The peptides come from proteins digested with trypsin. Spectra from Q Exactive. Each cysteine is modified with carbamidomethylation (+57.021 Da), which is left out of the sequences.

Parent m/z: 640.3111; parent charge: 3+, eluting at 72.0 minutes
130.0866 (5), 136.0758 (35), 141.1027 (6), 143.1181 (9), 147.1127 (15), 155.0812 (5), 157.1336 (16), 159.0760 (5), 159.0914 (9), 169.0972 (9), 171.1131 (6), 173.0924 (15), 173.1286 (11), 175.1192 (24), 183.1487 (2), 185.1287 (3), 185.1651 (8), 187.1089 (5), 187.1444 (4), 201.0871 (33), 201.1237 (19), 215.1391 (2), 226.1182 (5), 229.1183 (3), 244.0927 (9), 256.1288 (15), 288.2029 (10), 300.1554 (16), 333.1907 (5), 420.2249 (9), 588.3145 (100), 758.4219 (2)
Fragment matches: 588.3145 y5, 201.0871 b2, 201.1237 int. EV-CO, 300.1554 b3, 147.1127 y1, 173.0924 a2, 256.1288 int. PAS, 420.2249 y3, 169.0972 int. PA, 244.0927 int. NE, 159.0914 imm. W, 143.1181 int. GI-CO, 141.1027 int. PA-CO, 171.1131 int. GI, 130.0866 y1-NH3, 333.1907 y2, 159.0760 int. AS, 229.1183 int. EV, 758.4219 y7
Match: AEVLNEDFENGIPASWK
Probability correct: 0.90
Mods: none; Molecular formula: C86H127N21O29; Calculated monoisotopic mass: 1917.9109 Da; Error: +0.3 ppm; Bond coverage: 7 of 16; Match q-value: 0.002